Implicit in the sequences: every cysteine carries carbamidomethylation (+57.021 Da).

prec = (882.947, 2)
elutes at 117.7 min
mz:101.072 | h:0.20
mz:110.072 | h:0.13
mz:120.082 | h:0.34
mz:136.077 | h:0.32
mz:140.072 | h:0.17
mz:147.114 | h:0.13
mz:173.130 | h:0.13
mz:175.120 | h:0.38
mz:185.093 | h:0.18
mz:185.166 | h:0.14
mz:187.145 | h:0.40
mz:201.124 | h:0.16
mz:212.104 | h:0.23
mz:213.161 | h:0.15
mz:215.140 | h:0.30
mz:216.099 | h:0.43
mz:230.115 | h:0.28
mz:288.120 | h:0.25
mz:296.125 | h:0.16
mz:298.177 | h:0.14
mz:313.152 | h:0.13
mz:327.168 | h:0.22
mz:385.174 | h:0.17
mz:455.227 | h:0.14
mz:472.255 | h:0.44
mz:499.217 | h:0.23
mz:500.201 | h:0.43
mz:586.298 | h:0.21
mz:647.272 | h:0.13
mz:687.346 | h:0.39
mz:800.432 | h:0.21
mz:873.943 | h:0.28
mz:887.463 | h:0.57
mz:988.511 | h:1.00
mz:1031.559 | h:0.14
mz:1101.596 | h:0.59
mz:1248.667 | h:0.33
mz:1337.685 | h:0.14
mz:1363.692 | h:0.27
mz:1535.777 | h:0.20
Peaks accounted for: [(101.07, "a1"), (120.08, "imm(F)"), (173.13, "SL-CO internal"), (175.12, "y1"), (187.15, "LT-CO internal"), (201.12, "SL internal"), (212.10, "b2-H2O"), (215.14, "LT internal"), (216.10, "TN internal"), (230.12, "b2"), (288.12, "TAD internal"), (313.15, "b3-H2O"), (385.17, "b4-NH3"), (455.23, "y4-NH3"), (472.26, "y4"), (499.22, "b5-H2O"), (500.20, "b5-NH3"), (586.30, "y5"), (647.27, "b6-NH3"), (687.35, "y6"), (800.43, "y7"), (873.94, "prec-H2O++"), (887.46, "y8"), (988.51, "y9"), (1101.60, "y10"), (1248.67, "y11"), (1363.69, "y12"), (1535.78, "y14")]
Peptide: QTTADFLTSLTNPAER
Conf.: confident, 99%
Mods: none
Monoisotopic mass: 1763.8690 Da
Bond coverage: 11 of 15
Stretches of unproven order: Q1-T2, T3-A4, P13-E15

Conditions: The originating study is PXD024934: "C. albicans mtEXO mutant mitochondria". The sample analysed here came from Candida albicans. The sample: material: isolated mitochondria; extract: FASP trypsin digest. Proteins were subjected to digestion with trypsin. The measurements used LTQ Orbitrap Elite as the mass spectrometer and HCD for fragmentation.